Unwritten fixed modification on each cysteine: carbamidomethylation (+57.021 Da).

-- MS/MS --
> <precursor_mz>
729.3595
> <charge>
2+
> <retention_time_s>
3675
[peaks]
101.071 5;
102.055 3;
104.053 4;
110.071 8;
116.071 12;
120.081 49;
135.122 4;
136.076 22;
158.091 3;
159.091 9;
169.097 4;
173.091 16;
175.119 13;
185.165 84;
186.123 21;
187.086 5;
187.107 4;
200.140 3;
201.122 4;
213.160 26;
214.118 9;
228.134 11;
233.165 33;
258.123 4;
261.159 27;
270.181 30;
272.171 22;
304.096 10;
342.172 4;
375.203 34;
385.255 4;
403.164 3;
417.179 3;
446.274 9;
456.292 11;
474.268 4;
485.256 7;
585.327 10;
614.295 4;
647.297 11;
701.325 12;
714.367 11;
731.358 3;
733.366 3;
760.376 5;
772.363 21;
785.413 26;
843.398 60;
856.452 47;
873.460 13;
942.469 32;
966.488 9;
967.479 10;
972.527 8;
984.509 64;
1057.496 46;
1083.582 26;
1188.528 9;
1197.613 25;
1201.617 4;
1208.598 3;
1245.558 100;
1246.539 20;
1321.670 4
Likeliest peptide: VIGMDVAASEFYR
Reliability: 0.99
Modified residues: none
Theoretical neutral mass: 1456.7021 Da
Precursor error: +1.6 ppm
Explained intensity: 49%
Bond coverage: 10 of 12
Precursor neutral mass: 1456.704 Da
Order not shown by the fragments: V1-I2, F11-Y12
Ion assignments:
immonium E: 102.055
immonium M: 104.053
immonium F: 120.081
immonium Y: 136.076
y1-NH3: 158.091
y1: 175.119
a2: 185.165
b2: 213.160
b3: 270.181
int GMD: 304.096
int GMDV: 403.164
int IGMD: 417.179
y3: 485.256
y4: 614.295
y5: 701.325
y6: 772.363
y7: 843.398
y8: 942.469
y9: 1057.496
y10: 1188.528
y11: 1245.558
Likely interfering peptide: FLNVQAAEEALPR, 2+, precursor 729.39. Ions: b2 261.159, y2 272.171, b3 375.203, y3 385.255, y4 456.292, b4 474.268, y7 785.413, y8 856.452, y9 984.509, y10 1083.582

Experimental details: Organism: Homo sapiens. Recorded for this sample: strain: HCA2-hTert; material: primary fibroblasts; genotype: ATG7 knockout; treatment: heavy SILAC labeling (13C6 Arg, 13C6 Lys); time: 4 days of labeling; medium: SILAC MEM with 15% dialyzed FBS; setting: confluent quiescent culture. Ion dissociation was performed by HCD.